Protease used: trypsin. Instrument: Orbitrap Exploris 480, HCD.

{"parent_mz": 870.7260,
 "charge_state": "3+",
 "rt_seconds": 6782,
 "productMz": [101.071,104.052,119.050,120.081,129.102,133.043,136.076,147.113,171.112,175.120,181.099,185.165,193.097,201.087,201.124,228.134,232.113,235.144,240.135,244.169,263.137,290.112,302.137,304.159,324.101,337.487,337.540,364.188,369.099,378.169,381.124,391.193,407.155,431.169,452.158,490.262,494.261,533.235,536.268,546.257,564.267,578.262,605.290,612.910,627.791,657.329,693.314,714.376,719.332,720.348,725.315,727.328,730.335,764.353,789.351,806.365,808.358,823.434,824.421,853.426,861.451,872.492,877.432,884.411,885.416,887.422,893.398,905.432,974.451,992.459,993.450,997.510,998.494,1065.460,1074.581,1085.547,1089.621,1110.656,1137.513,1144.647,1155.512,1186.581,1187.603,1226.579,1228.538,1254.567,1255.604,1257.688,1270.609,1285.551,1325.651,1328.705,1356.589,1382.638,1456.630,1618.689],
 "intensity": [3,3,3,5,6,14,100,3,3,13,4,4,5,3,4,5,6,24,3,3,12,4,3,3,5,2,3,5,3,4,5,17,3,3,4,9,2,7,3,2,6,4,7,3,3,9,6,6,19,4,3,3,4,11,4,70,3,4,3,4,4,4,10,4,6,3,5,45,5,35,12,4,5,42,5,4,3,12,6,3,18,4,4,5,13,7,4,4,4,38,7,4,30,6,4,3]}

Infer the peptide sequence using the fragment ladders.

Since the precursor at m/z 870.7260 has charge 3+, its neutral mass is 2609.156 Da.

y ladder (C-terminus first), start = water + proton (19.018):
y1 175.120: +156.102 = R
y2 304.159: +129.039 = E
y3 391.193: +87.034 = S
y4 490.262: +99.069 = V
y5 605.290: +115.028 = D
y6 719.332: +114.042 = N
y7 806.365: +87.033 = S
y8 905.432: +99.067 = V
y9 1065.460: +160.028 = C(+57.02)
y10 1228.538: +163.078 = Y
y11 1285.551: +57.013 = G
y12 1356.589: +71.038 = A
Gap from the last y ion to MH+: 1253.57 = an unresolved gap

b series, read from the N-terminus, starting from a proton (1.007):
b2 263.137: +262.130 = a gap that fits V + Y (order open)
b3 364.188: +101.051 = T
b5 564.267: +200.079 = a gap that fits A + E (order open)
b6 693.314: +129.047 = E
b7 764.353: +71.039 = A
b8 877.432: +113.079 = L/I
b9 992.459: +115.027 = D
b10 1155.512: +163.053 = Y
b? 1382.638: +227.126 = a gap that fits A + R, or L/I + N, or Q + V (order open)

b 1155.512 plus y 1356.589 differs from the neutral mass plus two protons by 99.07 = V

From these steps alone: [gap 262.130]T[gap 200.079]EALDYVAGYC(+57.02)VSNDVSER. I and L are not distinguished.

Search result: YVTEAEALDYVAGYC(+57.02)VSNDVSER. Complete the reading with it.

- YV: calculated 262.132, observed 262.130
- EA: calculated 200.080, observed 200.079
The whole peptide comes to 2609.159 Da, against 2609.156 measured.

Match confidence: secure, 99%
Labelled peaks: 175.120 (y1), 304.159 (y2), 391.193 (y3), 490.262 (y4), 605.290 (y5), 719.332 (y6), 806.365 (y7), 905.432 (y8), 1065.460 (y9), 533.235 (y9++), 1228.538 (y10), 1285.551 (y11), 1356.589 (y12), 263.137 (b2), 364.188 (b3), 564.267 (b5), 693.314 (b6), 764.353 (b7), 877.432 (b8), 992.459 (b9), 1155.512 (b10), 1382.638 (b13), 789.351 (y7-NH3), 887.422 (y8-H2O), 546.257 (b5-H2O), 974.451 (b9-H2O), 1137.513 (b10-H2O), 235.144 (a2), 171.112 (internal VA), 201.087 (internal EA), 201.124 (internal VT), 228.134 (internal VAG), 302.137 (internal TEA), 324.101 (internal YC(+57.02)), 378.169 (internal DYV), 381.124 (internal GYC(+57.02)), 452.158 (internal AGYC(+57.02)), 133.043 (imm(C(cam))), 136.076 (imm(Y))